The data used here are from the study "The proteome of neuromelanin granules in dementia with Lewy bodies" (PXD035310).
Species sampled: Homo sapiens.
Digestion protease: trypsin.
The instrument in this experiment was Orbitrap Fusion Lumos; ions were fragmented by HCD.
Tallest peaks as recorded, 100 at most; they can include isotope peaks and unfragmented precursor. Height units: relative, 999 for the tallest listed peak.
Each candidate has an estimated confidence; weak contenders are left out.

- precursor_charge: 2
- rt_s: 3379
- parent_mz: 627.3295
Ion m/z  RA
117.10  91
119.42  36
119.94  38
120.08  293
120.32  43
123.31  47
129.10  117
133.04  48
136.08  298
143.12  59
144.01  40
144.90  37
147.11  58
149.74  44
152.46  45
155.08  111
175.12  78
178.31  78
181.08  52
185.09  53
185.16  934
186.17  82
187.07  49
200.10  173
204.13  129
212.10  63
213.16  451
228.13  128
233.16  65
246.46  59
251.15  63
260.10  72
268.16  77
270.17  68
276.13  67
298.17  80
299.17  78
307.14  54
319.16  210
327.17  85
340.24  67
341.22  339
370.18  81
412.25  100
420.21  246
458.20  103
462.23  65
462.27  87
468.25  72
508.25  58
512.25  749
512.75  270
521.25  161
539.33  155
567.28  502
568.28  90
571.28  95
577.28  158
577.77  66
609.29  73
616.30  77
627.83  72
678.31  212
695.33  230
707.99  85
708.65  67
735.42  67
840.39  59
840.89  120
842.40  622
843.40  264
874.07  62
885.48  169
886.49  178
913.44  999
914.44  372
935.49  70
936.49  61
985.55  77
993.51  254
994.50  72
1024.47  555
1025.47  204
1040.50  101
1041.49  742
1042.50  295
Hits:
1. LVQAFQFTD(+57.02)K (confidence 70%)
Labelled peaks: 147.11: y1+ +K, 319.16: y2+ +D(+57.02), 420.21: y3+ +T, 567.28: y4+ +F, 695.33: y5+ +Q, 842.40: y6+ +F, 913.44: y7+ +A, 1041.49: y8+ +Q, 521.25: y8++, 213.16: b2+ +LV, 341.22: b3+ +Q, 412.25: b4+ +A, 935.49: b8+, 129.10: y1-H2O+, 678.31: y5-NH3+, 1024.47: y8-NH3+, 512.25: y8-H2O++, 185.16: a2+, 200.10: int. QA, 228.13: int. VQ, 276.13: int. FQ, 299.17: int. VQA, 120.08: Imm-F, 186.17: a2+ 13C, 512.75: y8-H2O++ 13C, 568.28: y4+ 13C, 843.40: y6+ 13C, 914.44: y7+ 13C, 936.49: b8+ 13C, 1025.47: y8-NH3+ 13C, 1042.50: y8+ 13C